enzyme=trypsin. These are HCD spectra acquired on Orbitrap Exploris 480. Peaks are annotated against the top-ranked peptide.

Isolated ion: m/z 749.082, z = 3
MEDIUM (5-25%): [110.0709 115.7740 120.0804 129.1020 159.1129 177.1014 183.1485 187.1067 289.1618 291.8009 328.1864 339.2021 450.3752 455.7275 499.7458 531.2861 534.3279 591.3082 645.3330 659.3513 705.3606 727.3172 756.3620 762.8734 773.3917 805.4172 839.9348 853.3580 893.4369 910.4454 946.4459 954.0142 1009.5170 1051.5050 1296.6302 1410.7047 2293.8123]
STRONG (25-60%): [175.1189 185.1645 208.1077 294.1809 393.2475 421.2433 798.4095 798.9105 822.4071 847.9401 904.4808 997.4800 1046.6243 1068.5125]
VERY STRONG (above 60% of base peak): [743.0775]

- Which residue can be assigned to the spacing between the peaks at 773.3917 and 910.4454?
  Gap 137.0537: histidine (H), residue mass 137.0589.

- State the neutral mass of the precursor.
  Result 2244.224 Da; calc: (m/z − 1.00728) × 3.

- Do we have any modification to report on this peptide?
  None to report.

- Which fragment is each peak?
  [(175.12, "y1"), (531.29, "y4"), (645.33, "y5"), (773.39, "y6"), (910.45, "y7"), (455.73, "y7(2+)"), (997.48, "y8"), (1068.51, "y9"), (591.31, "y10(2+)"), (1296.63, "y11"), (705.36, "y12(2+)"), (798.41, "y14(2+)"), (847.94, "y15(2+)"), (904.48, "y16(2+)"), (954.01, "y17(2+)"), (339.20, "b3"), (756.36, "y6-NH3"), (893.44, "y7-NH3"), (1051.51, "y9-NH3"), (208.11, "b2-H2O"), (421.24, "b4-NH3"), (534.33, "b5-NH3"), (1046.62, "b10-H2O"), (743.08, "precursor-H2O(3+)"), (159.11, "int(VS-CO)"), (187.11, "int(VS)"), (328.19, "int(VLD)"), (110.07, "imm(H)"), (798.91, "y14(2+) M+1")]

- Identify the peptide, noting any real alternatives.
  QPLVIVSVLDLASHQNQLDR - 0.99

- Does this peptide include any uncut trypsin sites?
  None.

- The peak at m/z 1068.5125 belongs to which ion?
  Ion: y9. m/z: 1068.5125. Corresponds to the last 9 residues (ASHQNQLDR), charge 1+.